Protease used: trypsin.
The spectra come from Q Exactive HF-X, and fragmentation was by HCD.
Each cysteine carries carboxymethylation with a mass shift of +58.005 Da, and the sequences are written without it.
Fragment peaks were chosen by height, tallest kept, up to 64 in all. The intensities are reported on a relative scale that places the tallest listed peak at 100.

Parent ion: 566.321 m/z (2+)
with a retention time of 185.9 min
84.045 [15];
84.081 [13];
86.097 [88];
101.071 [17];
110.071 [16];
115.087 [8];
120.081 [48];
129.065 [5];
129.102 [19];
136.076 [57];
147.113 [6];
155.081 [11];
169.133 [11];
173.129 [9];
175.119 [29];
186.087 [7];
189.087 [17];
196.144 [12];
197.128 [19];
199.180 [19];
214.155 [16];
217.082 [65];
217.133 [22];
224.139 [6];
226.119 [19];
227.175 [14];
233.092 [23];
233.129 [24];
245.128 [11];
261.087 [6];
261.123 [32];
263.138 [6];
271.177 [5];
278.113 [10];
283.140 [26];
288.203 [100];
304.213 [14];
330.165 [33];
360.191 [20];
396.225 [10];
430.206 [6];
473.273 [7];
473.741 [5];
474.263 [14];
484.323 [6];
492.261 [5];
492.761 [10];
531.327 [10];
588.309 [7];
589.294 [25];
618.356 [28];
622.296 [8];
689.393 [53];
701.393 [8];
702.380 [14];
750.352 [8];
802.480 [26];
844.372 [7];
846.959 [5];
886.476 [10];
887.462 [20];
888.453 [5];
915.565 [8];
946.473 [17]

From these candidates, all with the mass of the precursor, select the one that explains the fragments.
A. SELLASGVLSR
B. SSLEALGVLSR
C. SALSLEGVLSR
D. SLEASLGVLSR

A fits best.

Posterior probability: 99%
Peak annotations:
- imm. E-H2O, 84.045
- imm. L/I, 86.097
- y1, 175.119
- a2, 189.087
- b2, 217.082
- y2-NH3, 245.128
- b3, 330.165
- y5, 531.327
- y6, 618.356
- y7, 689.393
- y8, 802.480
- y9, 915.565